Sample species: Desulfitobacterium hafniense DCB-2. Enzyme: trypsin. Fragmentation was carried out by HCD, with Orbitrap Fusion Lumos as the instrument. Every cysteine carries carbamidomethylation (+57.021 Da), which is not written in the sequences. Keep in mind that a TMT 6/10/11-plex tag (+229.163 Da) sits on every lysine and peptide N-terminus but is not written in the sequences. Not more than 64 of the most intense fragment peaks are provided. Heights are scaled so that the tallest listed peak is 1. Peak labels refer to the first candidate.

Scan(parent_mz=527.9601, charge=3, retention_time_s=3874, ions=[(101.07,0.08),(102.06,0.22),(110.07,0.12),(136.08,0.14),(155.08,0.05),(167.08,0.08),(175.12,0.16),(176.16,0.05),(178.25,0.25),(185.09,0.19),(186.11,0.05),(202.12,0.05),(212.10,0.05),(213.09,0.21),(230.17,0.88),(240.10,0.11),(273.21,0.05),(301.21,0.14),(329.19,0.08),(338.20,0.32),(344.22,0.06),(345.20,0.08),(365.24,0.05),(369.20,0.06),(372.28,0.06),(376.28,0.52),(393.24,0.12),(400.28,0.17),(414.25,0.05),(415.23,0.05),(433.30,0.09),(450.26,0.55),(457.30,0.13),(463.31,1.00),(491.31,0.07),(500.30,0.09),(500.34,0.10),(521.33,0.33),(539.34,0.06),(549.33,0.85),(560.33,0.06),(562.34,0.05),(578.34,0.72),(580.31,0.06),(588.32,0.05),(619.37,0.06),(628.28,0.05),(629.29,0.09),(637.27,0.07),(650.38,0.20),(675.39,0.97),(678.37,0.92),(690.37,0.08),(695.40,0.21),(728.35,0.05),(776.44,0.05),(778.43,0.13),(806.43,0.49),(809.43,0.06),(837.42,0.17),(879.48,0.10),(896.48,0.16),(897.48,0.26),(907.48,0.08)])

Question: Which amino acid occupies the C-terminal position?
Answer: K, that is, lysine.

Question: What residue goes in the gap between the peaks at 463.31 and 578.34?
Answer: The two peaks differ by 115.03; this matches aspartate (D), residue mass 115.03.

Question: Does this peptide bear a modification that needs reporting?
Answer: Nope.

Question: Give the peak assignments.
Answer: 101.07 is immonium Q; 102.06 is immonium E; 136.08 is immonium Y; 185.09 is internal PD-CO; 213.09 is internal PD; 230.17 is tag ion; 329.19 is y4-H2O++; 338.20 is y4++; 365.24 is a1; 376.28 is y1; 393.24 is b1; 450.26 is b2; 463.31 is y2; 521.33 is a3; 549.33 is b3; 560.33 is y3-H2O; 578.34 is y3; 650.38 is a4; 675.39 is y4; 678.37 is b4; 776.44 is y5; 778.43 is a5; 806.43 is b5; 879.48 is a6; 907.48 is b6

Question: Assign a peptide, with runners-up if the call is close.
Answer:
1. YGVEQTPDSK (prob. 99%)

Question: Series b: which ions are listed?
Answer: b1, b2, b3, b4, b5 and b6.

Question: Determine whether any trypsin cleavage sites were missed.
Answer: There are none.

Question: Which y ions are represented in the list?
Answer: y1, y2, y3, y4 and y5.